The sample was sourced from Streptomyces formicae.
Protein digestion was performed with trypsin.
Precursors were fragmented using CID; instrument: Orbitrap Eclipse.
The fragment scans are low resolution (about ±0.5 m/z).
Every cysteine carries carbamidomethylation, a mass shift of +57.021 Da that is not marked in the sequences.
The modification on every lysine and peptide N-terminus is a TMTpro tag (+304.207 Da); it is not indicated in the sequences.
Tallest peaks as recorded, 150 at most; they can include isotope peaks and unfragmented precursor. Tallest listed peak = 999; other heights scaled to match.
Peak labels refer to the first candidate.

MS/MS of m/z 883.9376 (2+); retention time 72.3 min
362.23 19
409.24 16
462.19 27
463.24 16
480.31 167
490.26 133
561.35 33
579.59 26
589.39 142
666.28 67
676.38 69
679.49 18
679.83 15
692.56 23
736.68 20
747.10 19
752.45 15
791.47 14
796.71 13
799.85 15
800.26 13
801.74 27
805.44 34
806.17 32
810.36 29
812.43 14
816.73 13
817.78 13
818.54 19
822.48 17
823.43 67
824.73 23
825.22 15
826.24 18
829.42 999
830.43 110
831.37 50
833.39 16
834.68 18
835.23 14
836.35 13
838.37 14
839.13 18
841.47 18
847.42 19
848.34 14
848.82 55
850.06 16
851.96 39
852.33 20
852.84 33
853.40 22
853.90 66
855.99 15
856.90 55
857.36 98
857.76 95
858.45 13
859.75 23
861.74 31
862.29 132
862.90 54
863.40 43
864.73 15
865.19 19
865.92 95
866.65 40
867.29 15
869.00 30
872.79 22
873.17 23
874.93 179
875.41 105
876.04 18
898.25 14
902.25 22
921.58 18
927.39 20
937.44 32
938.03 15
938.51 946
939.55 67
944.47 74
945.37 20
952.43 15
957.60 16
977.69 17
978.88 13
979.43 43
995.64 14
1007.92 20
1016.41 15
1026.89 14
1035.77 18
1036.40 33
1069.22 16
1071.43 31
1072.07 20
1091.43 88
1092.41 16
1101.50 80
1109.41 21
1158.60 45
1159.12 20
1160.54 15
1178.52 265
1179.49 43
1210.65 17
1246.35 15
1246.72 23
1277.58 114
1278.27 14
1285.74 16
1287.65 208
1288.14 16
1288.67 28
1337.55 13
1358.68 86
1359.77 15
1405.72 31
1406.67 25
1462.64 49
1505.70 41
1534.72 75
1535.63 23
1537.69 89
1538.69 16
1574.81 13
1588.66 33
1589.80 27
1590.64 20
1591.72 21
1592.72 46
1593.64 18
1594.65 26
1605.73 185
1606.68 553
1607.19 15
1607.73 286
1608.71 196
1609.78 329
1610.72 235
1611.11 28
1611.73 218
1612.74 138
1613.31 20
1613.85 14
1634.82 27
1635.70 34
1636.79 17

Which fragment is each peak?
480.31 y4, 490.26 b2, 561.35 a3, 589.39 b3, 666.28 y6, 676.38 b4, 805.44 b5-H2O, 823.43 b5, 829.42 y7, 830.43 y7 13C, 874.93 precursor-H2O 2+, 927.39 y8-NH3, 938.51 b6, 939.55 b6 13C, 944.47 y8, 945.37 y8 13C, 1091.43 y9, 1092.41 y9 13C, 1101.50 b7, 1158.60 b8, 1178.52 y10, 1179.49 y10 13C, 1277.58 y11, 1287.65 b9, 1358.68 b10, 1359.77 b10 13C, 1405.72 y12, 1406.67 y12 13C, 1505.70 b11, 1592.72 b12, 1593.64 b12 13C

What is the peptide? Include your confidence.
GQVSFDYGEAFSR
ID confidence: 0.99
Other contenders: none close

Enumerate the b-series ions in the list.
b2, b3, b4, b5, b6, b7, b8, b9, b10, b11 and b12.